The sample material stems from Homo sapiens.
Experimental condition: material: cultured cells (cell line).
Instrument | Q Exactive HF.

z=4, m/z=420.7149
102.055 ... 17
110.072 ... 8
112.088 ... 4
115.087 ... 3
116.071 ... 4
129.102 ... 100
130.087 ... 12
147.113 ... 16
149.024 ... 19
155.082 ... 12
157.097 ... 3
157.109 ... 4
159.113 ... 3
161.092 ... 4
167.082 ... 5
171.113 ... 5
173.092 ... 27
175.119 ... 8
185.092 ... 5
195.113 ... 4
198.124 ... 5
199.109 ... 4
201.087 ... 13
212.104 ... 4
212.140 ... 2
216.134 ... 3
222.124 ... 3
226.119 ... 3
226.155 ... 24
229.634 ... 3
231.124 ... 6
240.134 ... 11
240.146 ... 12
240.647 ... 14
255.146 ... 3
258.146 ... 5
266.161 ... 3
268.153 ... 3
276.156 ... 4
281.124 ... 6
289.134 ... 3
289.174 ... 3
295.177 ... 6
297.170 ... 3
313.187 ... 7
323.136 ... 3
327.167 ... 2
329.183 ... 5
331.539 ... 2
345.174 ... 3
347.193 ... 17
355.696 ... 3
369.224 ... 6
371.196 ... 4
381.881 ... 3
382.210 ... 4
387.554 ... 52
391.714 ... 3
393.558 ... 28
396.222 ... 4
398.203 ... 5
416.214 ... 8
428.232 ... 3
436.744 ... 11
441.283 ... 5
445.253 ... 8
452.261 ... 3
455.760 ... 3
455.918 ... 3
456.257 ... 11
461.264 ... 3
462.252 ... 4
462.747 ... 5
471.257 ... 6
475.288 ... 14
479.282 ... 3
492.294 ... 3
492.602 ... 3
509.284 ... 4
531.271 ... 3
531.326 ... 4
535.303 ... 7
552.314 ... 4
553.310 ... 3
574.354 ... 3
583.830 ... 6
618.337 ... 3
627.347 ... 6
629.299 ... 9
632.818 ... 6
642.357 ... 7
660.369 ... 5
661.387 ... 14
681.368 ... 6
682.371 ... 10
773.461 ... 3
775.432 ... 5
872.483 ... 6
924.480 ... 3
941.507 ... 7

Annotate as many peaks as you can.
102.055 imm. E, 129.102 y(1)-H2O, 130.087 y(1)-NH3, 147.113 y(1), 173.092 a(2), 201.087 b(2), 229.634 y(4)-NH3++, 258.146 y(2)-H2O, 276.156 y(2), 295.177 int KSP-H2O, 313.187 int KSP, 327.167 int EKS-H2O, 329.183 b(3), 345.174 int EKS, 347.193 y(3), 355.696 b(7)-H3PO4++, 396.222 precursor-H3PO4++++, 398.203 b(4)-H2O, 416.214 b(4), 428.232 y(8)-NH3++, 436.744 y(8)++, 441.283 int KSPK, 471.257 y(9)-H3PO4++, 475.288 y(4), 535.303 y(10)-H3PO4++, 574.354 y(5), 583.830 y(11)-H3PO4++, 618.337 b(12)-H3PO4++, 627.347 y(12)-H3PO4++, 632.818 y(11)++, 661.387 y(6), 775.432 y(7), 872.483 y(8), 941.507 y(9)-H3PO4

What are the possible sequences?
1) AEKSPKS[Phospho]PNSVKAEK - secure, 99%

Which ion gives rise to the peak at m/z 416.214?
Ion b(4) is the peak at m/z 416.214: the first 4 residues (AEKS), charge 1+.

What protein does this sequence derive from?
Terminal uridylyltransferase 4 (TUT4, Q5TAX3), residues 128 to 142.

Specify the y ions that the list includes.
y1, y2, y3, y4, y5, y6, y7, y8 and y11.

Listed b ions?
b2, b3 and b4.